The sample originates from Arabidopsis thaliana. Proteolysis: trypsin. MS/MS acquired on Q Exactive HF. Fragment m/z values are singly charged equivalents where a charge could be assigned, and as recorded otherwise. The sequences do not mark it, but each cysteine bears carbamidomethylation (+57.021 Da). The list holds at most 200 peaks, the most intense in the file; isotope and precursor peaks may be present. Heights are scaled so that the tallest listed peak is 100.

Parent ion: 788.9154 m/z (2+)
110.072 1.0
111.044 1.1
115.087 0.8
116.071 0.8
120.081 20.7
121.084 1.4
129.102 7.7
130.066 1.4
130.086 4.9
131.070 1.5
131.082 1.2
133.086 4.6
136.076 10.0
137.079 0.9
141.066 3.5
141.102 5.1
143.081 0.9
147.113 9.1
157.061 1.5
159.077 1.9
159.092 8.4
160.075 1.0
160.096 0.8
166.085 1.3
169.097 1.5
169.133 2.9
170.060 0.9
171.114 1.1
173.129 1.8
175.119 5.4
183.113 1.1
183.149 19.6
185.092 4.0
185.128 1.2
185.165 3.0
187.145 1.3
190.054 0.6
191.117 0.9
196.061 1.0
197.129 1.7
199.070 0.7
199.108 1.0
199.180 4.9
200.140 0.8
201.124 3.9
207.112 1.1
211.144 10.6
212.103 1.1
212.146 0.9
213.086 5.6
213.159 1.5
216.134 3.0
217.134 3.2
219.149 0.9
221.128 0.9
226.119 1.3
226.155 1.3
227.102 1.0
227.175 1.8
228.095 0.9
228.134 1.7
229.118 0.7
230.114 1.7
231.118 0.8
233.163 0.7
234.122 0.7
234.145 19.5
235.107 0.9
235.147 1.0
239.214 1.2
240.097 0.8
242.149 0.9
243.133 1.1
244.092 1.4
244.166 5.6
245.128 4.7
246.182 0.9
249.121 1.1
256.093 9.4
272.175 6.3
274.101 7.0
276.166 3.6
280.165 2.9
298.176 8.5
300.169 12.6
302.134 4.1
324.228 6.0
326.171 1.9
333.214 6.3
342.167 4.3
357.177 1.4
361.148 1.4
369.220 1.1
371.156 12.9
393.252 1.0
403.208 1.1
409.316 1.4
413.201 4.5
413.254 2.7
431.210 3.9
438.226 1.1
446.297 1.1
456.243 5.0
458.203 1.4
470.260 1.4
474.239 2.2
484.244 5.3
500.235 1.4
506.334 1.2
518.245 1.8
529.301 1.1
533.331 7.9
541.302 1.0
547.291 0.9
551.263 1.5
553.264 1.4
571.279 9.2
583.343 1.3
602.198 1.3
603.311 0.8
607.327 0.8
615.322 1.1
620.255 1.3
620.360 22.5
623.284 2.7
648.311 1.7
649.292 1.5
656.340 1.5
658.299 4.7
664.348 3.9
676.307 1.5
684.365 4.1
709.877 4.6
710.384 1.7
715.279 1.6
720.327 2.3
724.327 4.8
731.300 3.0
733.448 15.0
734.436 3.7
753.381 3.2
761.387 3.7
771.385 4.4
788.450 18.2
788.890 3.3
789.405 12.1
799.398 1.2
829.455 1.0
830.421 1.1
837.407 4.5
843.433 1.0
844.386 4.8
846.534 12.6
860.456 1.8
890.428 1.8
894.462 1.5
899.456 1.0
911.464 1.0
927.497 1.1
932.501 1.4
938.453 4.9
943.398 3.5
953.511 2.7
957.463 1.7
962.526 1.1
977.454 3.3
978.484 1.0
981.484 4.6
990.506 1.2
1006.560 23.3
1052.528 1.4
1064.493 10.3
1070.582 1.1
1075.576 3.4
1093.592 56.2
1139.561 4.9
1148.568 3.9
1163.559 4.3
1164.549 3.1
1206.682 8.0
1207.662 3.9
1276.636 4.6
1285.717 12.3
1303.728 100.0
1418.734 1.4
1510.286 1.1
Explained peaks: 147.113 [y1], 234.145 [y2], 333.214 [y3], 446.297 [y4], 533.331 [y5], 620.360 [y6], 733.448 [y7], 846.534 [y8], 1006.560 [y9], 1093.592 [y10], 547.291 [y10^2], 1206.682 [y11], 1303.728 [y12], 1418.734 [y13], 709.877 [y13^2], 159.077 [b2], 274.101 [b3], 371.156 [b4], 484.244 [b5], 571.279 [b6], 731.300 [b7], 844.386 [b8], 957.463 [b9], 129.102 [y1-H2O], 130.086 [y1-NH3], 216.134 [y2-H2O], 1075.576 [y10-H2O], 1285.717 [y12-H2O], 141.066 [b2-H2O], 256.093 [b3-H2O], 553.264 [b6-H2O], 131.082 [a2], 456.243 [a5], 173.129 [internal LS-CO], 183.113 [internal LS-H2O], 183.149 [internal PL-CO], 185.092 [internal DP-CO], 185.165 [internal LV-CO], 199.180 [internal LL-CO], 201.124 [internal LS], 211.144 [internal PL], 213.086 [internal DP], 213.159 [internal LV], 227.175 [internal LL], 280.165 [internal PLS-H2O], 298.176 [internal PLS], 326.171 [internal DPL], 413.201 [internal SDPL], 474.239 [internal LSCL], 212.146 [internal PL isotope], 235.147 [y2 isotope], 710.384 [y13^2 isotope]
Best hit: ASDPLSCLLSSLVSK (confidence 99%)
Elemental formula: C67H117N17O24S
Monoisotopic mass: 1575.8178 Da
Backbone bonds with an ion: 13 of 14
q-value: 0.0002
Stretches of unproven order: A1-S2